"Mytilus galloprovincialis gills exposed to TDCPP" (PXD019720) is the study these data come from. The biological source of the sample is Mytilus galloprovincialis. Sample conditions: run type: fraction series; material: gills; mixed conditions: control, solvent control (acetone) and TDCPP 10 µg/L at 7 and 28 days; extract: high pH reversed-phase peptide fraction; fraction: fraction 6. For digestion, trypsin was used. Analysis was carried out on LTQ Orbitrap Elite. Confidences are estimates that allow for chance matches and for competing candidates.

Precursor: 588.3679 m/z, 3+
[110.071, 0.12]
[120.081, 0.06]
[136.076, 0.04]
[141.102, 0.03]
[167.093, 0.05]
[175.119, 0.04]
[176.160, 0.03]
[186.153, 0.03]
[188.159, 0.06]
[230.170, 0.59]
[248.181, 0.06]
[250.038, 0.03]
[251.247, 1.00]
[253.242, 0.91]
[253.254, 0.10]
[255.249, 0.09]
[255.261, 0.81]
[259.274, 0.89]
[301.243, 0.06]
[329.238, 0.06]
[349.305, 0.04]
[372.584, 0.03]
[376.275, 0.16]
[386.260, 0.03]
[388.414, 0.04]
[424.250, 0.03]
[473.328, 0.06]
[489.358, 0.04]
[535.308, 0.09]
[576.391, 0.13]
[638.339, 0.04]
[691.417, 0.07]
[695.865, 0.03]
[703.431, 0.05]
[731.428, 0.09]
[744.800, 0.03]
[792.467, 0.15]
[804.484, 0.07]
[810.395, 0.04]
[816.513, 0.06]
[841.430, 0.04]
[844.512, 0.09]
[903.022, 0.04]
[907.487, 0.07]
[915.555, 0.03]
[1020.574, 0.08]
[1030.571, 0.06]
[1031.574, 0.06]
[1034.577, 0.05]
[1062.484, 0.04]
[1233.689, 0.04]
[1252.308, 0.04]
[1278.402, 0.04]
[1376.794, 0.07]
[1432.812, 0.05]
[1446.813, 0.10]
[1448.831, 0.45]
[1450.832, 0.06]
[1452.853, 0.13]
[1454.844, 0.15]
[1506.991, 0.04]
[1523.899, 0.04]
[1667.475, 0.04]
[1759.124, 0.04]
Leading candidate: [+229.1629]-VGK[+229.1629]LDTDSLK[+229.1629]
Chance of being right: 0.90
Other contenders: nothing close
Modifications: a TMT 6/10/11-plex tag on the N-terminus, a TMT 6/10/11-plex tag on K3 and a TMT 6/10/11-plex tag on K10
Chemical formula: C70[13C]12H142N15[15N]3O23
Monoisotopic mass: 1762.0809 Da
Explained intensity: 18%
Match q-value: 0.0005
Species: Mytilus galloprovincialis
Neutral mass: 1762.082 Da
Order not fixed by the main ion series: none
Fragment matches:
230.170	whole tag
301.243	a1
329.238	b1
376.275	y1
386.260	b2
489.358	y2
576.391	y3
691.417	y4
792.467	y5
907.487	y6
1020.574	y7